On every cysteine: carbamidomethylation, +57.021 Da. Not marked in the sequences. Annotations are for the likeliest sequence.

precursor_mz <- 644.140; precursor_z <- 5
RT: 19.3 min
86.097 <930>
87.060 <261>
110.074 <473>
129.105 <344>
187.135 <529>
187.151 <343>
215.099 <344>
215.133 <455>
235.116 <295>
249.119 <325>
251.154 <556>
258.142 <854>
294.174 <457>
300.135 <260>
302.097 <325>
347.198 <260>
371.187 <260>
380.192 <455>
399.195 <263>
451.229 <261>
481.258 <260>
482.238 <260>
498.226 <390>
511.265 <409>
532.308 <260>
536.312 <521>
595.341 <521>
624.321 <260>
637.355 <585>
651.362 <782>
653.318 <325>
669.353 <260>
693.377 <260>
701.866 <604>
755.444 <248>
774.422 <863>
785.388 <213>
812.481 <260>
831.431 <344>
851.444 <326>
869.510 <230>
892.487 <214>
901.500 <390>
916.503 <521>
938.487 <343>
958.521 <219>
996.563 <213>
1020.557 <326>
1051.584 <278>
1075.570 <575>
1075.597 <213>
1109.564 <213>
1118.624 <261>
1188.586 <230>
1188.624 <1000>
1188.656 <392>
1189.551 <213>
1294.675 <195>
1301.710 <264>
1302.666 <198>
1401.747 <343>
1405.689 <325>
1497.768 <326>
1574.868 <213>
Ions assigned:
| m/z | ion |
|---|---|
| 294.174 | y2 |
| 536.312 | y4 |
| 637.355 | y5 |
| 774.422 | y6 |
| 958.521 | y8 |
| 1188.586 | y10 |
| 701.866 | y12(2+) |
| 251.154 | b2 |
| 380.192 | b3 |
| 1020.557 | b8 |
| 1188.624 | b10 |
| 1301.710 | b11 |
| 651.362 | b11(2+) |
| 851.444 | b15(2+) |
| 129.105 | y1-H2O |
| 869.510 | y7-H2O |
| 693.377 | y12-NH3(2+) |
| 1497.768 | b13-H2O |
| 302.097 | DGE internal |
| 86.097 | imm L/I |
| 110.074 | imm H |
First choice: IHEILEREPAIVDGELTLDDAIHTIEFK, very likely
Theoretical neutral mass: 3215.6714 Da
Share of listed intensity explained: 42%
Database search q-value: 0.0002
Measured neutral mass: 3215.664 Da
Residues the ladder does not order: I1-H2, I4-E8, P9-A10, V12-E15, T17-L18, A21-I22, I25-E26, F27-K28

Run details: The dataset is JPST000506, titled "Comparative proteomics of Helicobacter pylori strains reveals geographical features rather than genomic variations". Experimental condition: organism: Helicobacter pylori. Peptides were produced with trypsin as the protease.